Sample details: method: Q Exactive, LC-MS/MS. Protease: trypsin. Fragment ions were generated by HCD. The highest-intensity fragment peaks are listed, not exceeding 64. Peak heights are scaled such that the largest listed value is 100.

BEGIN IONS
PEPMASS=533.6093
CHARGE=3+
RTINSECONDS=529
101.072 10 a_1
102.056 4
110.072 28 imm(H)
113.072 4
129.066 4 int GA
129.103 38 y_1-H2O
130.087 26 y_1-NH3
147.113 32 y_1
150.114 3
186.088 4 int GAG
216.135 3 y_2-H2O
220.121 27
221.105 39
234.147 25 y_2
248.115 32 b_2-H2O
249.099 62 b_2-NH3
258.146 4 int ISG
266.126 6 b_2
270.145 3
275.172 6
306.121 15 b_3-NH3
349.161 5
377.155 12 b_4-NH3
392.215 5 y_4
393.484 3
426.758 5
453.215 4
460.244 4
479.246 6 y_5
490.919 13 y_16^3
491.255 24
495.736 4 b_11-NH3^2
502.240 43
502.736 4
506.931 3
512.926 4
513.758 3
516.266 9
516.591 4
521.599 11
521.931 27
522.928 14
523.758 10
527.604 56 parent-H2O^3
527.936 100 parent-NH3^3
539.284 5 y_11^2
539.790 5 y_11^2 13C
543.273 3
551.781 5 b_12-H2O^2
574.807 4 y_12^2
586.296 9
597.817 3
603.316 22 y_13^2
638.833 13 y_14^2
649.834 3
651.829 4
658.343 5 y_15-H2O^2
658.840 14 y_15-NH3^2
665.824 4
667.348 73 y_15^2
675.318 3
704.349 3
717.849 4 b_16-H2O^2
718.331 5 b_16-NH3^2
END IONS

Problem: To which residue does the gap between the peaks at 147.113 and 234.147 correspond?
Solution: The interval measures 87.034 and matches serine (S), residue mass 87.032.

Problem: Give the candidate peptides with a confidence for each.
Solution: QHGAGAGGTRNISGTSK
Posterior probability: 99%